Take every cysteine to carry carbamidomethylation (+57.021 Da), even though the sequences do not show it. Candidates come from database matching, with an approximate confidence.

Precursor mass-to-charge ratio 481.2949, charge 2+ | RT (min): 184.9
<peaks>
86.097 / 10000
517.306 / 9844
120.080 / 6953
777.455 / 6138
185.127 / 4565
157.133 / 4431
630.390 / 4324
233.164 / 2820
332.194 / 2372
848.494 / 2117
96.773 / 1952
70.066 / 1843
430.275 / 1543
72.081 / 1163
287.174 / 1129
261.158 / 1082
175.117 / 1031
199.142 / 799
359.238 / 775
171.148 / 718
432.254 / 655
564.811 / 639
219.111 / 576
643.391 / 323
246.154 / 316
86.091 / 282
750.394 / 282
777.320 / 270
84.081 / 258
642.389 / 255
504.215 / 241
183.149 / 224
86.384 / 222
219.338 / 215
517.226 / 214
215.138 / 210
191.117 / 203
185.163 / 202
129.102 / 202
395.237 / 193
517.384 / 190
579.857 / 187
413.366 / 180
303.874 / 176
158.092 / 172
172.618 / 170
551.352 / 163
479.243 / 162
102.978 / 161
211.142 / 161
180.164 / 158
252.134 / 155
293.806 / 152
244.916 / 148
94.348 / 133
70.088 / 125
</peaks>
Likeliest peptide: LAFLSALAR (0.99)
Precursor error: -0.4 ppm
Bond coverage: 8 of 8
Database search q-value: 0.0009
Ion assignments: 175.12 -> y1 | 246.15 -> y2 | 359.24 -> y3 | 430.28 -> y4 | 517.31 -> y5 | 630.39 -> y6 | 777.46 -> y7 | 848.49 -> y8 | 185.13 -> b2 | 332.19 -> b3 | 158.09 -> y1-NH3 | 157.13 -> a2 | 191.12 -> int(AF-CO) | 219.11 -> int(AF) | 233.16 -> int(FL-CO) | 261.16 -> int(FL) | 86.10 -> L/I immonium | 120.08 -> F immonium

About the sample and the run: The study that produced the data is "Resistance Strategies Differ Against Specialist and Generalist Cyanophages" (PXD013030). Sample details: organism: Synechococcus; treatment: cyanophage infection. Digestion protease: trypsin. For these measurements the instrument was Q Exactive and fragmentation was done by HCD.